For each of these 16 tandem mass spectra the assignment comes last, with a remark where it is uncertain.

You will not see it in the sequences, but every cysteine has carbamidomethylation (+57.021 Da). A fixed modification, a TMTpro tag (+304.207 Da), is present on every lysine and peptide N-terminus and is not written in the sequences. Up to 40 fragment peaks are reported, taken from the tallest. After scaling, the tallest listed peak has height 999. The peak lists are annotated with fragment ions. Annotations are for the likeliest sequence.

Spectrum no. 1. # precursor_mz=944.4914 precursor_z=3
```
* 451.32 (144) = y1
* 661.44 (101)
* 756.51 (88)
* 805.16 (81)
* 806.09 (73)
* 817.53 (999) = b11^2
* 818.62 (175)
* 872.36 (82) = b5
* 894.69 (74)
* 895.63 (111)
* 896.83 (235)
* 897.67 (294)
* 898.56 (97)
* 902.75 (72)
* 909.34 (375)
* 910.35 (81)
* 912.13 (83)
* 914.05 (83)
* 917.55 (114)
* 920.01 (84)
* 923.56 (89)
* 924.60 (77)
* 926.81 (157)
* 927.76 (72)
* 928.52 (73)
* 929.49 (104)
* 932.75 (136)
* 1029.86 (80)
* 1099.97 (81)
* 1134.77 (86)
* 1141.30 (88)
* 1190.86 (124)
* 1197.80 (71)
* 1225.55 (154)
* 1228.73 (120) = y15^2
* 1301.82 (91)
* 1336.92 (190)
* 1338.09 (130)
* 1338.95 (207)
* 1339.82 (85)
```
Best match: AYSDMCELTEEVSEKK [0.90]
Modified residues: only the fixed ones
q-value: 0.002

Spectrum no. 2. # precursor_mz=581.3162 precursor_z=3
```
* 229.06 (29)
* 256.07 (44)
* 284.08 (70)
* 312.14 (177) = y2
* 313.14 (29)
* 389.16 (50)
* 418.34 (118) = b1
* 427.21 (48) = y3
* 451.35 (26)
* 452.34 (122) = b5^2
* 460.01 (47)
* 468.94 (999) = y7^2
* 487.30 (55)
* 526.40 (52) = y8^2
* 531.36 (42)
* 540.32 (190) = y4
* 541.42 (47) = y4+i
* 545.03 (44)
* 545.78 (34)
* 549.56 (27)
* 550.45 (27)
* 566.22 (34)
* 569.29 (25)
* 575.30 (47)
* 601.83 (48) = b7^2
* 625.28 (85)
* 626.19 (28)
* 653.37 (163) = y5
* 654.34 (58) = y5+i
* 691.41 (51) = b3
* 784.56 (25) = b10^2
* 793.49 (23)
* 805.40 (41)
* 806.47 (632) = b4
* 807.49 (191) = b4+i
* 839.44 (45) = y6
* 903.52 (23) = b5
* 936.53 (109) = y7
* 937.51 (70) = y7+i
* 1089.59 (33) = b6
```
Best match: ICIDPWLLDHR [0.99]
Modified residues: only the fixed ones
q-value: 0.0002

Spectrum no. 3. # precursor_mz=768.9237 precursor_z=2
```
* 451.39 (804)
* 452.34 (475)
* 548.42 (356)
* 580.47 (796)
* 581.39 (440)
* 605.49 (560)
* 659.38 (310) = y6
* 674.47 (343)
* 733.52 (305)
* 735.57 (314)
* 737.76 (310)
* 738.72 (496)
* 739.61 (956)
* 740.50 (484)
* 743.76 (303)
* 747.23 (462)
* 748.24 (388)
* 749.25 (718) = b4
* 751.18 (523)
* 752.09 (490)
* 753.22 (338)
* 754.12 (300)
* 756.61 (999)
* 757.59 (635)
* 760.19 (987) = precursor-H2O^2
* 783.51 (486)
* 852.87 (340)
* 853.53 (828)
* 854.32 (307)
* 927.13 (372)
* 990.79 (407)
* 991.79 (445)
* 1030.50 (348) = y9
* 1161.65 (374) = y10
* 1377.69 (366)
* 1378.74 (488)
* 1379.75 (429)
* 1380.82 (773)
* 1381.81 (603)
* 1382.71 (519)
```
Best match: AMLEEQLTAAR [0.90]
Modified residues: only the fixed ones
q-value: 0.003

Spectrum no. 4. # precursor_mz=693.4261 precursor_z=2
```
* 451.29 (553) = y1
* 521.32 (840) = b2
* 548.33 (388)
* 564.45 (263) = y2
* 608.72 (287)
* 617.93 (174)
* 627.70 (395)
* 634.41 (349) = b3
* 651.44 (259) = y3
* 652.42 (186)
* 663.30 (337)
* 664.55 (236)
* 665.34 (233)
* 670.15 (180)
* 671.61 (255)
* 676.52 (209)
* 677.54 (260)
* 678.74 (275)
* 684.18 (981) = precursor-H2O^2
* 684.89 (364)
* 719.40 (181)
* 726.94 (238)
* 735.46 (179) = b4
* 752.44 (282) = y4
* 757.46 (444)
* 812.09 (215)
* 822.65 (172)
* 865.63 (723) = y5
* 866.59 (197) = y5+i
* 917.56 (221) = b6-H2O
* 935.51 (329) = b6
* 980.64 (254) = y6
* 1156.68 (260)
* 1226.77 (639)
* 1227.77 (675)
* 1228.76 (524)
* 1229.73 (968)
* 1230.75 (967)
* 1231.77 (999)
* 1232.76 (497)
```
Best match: TDLTSLK [0.99]
Modified residues: only the fixed ones
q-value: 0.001

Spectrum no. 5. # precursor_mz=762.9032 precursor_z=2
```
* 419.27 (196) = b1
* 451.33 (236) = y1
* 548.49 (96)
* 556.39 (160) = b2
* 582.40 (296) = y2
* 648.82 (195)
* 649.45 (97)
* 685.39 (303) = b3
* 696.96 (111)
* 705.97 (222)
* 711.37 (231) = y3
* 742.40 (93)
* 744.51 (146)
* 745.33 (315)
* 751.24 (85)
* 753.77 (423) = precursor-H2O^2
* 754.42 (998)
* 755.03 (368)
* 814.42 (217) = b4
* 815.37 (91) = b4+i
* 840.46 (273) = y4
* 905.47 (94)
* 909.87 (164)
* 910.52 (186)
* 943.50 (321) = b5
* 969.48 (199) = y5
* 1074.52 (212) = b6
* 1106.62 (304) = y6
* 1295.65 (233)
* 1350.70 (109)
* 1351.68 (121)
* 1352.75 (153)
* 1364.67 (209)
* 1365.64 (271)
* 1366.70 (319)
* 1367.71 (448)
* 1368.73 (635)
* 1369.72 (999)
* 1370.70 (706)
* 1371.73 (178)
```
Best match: NHEEEMK [0.99]
Modified residues: only the fixed ones
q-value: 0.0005

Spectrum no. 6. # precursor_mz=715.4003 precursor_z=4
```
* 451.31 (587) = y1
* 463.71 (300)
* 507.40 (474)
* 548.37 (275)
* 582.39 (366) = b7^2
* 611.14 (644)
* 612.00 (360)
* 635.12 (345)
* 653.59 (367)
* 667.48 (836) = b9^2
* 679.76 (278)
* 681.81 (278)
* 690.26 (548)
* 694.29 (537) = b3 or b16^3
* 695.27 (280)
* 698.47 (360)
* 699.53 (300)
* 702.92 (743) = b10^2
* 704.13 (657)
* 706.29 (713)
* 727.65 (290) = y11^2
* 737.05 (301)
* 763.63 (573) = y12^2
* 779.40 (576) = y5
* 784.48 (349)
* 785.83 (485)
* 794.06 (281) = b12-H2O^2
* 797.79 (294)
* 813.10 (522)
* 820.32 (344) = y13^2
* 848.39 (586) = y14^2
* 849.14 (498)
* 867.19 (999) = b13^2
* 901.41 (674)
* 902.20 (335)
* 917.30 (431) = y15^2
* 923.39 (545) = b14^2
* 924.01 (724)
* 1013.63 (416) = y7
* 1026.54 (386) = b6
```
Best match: YEPNFAHGLASLQIPHGATVK [0.99]
Modified residues: only the fixed ones
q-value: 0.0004

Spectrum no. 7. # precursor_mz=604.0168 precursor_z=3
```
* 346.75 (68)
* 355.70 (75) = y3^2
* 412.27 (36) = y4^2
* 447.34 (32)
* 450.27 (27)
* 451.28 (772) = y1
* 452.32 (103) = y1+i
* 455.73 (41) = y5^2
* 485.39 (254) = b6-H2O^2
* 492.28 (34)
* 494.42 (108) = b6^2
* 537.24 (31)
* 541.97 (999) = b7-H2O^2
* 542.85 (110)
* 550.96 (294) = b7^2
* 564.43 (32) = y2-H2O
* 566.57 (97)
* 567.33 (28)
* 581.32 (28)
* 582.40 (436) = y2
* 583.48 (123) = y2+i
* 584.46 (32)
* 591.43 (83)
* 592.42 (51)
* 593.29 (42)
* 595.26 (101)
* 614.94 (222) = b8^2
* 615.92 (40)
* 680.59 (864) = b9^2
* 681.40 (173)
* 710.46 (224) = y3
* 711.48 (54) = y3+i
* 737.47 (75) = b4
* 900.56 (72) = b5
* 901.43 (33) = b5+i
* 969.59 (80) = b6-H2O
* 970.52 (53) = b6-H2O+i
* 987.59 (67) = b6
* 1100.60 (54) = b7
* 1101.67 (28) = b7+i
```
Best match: GLYVYSLQMK [0.99]
Modified residues: only the fixed ones
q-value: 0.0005

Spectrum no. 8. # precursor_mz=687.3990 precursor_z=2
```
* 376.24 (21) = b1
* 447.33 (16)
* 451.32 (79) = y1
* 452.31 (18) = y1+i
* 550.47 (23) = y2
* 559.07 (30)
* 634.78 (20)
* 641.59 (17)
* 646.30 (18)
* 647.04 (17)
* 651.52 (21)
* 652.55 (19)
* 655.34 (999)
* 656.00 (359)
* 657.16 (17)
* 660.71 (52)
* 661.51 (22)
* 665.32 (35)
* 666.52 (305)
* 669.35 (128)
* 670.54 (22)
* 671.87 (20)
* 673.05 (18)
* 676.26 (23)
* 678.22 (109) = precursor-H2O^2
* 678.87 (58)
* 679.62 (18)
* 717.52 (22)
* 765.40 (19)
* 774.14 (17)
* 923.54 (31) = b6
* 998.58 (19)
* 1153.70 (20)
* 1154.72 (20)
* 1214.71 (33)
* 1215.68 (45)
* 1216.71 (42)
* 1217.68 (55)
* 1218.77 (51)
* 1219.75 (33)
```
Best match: AATM[Oxidation]EVK [0.90]
Modified residues: oxidation on M4
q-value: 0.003

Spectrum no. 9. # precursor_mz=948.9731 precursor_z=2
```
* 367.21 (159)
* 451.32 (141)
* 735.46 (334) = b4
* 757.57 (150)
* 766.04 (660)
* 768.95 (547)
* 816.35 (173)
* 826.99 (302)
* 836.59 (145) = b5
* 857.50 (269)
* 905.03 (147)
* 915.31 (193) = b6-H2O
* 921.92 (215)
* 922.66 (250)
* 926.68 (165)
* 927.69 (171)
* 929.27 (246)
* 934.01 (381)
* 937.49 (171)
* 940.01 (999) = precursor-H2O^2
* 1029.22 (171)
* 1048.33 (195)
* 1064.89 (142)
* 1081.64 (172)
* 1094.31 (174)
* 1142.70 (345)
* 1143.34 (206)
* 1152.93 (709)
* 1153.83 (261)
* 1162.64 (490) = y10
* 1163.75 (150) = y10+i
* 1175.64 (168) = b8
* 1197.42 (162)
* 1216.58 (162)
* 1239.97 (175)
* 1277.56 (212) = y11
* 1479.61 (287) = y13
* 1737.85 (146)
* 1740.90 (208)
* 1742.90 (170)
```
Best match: ISDDTPLEMMTSPR [0.90]
Modified residues: only the fixed ones
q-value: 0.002

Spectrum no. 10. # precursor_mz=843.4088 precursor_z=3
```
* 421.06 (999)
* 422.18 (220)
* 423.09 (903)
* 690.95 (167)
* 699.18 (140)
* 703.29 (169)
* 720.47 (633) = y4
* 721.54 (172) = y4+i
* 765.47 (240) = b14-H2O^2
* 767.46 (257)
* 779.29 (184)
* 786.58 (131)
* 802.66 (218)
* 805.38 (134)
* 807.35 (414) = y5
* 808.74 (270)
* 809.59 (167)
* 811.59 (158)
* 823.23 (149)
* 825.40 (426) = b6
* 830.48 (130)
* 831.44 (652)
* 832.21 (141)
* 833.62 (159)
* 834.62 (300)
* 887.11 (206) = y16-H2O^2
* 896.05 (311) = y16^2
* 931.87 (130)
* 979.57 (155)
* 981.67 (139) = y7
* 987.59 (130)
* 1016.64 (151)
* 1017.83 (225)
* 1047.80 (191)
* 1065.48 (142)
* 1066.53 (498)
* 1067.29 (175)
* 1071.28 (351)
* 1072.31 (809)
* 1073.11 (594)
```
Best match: DSGSSSVSSTSSSSSSSPGDK [0.90]
Modified residues: only the fixed ones
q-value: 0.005

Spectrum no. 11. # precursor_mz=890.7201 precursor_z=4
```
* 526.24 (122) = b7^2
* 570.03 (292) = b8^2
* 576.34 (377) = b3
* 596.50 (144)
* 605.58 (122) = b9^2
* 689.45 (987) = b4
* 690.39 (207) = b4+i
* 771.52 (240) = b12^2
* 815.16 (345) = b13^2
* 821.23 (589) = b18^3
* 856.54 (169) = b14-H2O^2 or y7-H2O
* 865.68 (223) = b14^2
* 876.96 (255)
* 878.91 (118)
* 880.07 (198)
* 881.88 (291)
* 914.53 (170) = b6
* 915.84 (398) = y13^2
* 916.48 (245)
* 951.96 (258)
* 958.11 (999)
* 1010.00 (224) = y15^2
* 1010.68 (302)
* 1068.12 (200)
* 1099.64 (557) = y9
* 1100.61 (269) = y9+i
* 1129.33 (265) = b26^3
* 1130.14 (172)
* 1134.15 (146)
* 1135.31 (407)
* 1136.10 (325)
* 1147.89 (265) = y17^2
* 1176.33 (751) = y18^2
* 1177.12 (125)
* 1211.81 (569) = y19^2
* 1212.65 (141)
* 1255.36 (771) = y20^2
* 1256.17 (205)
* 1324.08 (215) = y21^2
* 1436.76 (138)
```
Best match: SALIPQHSAGCDSTPTTKPQWSLELAR [0.99]
Modified residues: only the fixed ones
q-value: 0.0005

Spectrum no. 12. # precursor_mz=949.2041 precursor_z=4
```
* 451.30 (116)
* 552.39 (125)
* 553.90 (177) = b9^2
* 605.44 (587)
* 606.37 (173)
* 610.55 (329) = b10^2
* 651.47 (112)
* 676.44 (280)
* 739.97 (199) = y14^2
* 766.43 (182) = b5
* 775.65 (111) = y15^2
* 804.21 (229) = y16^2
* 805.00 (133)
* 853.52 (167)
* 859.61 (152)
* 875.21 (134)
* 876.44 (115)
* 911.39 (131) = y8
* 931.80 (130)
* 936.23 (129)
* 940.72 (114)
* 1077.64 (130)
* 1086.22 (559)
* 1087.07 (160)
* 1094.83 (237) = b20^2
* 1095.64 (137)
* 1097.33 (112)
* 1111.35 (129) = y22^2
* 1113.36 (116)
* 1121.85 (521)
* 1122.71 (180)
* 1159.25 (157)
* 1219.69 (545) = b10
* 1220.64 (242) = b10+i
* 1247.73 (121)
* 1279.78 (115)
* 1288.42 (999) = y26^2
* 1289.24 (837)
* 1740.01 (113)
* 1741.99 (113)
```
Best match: SEGSTPADGLPGEAAEDDLAGAPALSQASSGTCFPR [0.60]

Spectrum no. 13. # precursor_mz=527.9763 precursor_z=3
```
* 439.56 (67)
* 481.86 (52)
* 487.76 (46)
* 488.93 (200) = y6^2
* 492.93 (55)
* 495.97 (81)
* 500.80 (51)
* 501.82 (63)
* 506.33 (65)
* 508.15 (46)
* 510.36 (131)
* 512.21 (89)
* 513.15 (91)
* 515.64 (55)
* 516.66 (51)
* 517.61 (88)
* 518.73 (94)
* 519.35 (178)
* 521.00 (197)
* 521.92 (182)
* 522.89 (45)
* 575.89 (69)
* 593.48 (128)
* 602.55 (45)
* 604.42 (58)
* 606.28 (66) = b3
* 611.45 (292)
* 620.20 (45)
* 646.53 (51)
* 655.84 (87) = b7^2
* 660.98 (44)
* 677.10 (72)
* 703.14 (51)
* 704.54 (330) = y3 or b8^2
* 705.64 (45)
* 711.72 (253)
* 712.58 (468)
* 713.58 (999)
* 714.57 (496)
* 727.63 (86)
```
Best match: ATEGQSKPR [0.85]
Modified residues: only the fixed ones
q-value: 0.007

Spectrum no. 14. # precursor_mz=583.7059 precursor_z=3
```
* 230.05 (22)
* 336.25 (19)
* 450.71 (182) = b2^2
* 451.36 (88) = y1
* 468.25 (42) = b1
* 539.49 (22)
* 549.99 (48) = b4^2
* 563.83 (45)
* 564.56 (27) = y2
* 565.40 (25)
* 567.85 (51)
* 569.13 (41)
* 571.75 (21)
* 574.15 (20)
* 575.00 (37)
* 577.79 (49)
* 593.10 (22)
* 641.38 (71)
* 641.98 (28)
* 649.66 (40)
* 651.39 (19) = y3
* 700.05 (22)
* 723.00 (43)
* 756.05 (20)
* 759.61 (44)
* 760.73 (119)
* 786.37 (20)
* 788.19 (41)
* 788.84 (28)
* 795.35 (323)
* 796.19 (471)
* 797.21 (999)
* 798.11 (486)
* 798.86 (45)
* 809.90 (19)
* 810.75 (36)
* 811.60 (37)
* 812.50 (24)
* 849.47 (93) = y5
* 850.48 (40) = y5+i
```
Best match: YKPTSLK [0.90]
Modified residues: only the fixed ones
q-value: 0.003

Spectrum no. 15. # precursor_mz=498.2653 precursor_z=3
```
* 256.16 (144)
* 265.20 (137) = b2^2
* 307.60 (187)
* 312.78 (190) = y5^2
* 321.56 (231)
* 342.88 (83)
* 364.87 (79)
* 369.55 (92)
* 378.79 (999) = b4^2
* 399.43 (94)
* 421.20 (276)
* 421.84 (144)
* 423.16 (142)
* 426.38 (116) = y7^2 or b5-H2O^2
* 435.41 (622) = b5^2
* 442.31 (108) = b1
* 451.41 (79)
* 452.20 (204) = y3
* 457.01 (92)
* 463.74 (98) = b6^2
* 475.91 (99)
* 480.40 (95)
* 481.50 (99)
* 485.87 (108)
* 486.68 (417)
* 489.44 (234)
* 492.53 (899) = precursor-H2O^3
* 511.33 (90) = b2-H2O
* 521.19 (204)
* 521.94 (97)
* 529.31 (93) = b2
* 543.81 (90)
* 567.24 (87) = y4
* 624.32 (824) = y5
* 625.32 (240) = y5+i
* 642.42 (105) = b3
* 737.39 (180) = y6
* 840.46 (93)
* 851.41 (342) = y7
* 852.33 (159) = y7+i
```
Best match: HSLNIGDYNR [0.99]
Modified residues: only the fixed ones
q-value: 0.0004

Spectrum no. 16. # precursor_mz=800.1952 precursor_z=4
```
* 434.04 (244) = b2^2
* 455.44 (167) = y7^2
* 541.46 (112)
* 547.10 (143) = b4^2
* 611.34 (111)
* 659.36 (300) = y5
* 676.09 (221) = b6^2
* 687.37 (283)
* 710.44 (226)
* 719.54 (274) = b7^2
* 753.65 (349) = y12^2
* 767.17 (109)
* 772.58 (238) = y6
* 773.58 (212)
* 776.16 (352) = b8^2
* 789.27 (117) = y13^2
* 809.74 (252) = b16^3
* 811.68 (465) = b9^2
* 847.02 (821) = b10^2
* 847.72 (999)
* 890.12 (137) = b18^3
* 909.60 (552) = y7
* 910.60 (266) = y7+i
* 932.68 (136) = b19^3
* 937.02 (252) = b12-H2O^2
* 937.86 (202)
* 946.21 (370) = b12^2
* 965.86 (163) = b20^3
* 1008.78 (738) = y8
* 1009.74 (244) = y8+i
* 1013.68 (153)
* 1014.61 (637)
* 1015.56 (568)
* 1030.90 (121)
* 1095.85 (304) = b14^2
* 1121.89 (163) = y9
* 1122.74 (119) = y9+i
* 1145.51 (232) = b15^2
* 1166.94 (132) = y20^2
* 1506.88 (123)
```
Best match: EKPEEESLAAPTWLVHLQQVER [0.99]
Modified residues: only the fixed ones
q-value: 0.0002

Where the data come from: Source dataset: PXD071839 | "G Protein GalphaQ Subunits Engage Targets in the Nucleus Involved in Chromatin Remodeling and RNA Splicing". In terms of species, the sample is from Homo sapiens. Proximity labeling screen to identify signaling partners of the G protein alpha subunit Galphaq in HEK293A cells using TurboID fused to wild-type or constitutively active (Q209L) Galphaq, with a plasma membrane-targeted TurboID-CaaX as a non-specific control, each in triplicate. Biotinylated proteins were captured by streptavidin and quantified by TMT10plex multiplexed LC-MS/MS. Recorded for this sample: strain: HEK293A; material: cells; extract: streptavidin pulldown of biotinylated proteins; multiplexed conditions: Galphaq(Q209L)-TurboID, Galphaq(wild type)-TurboID, TurboID-CaaX control. Protein digestion was performed with trypsin. Tandem mass spectra were obtained on Orbitrap Fusion by means of CID fragmentation. Low-resolution MS/MS; allow 0.5 m/z on fragment masses.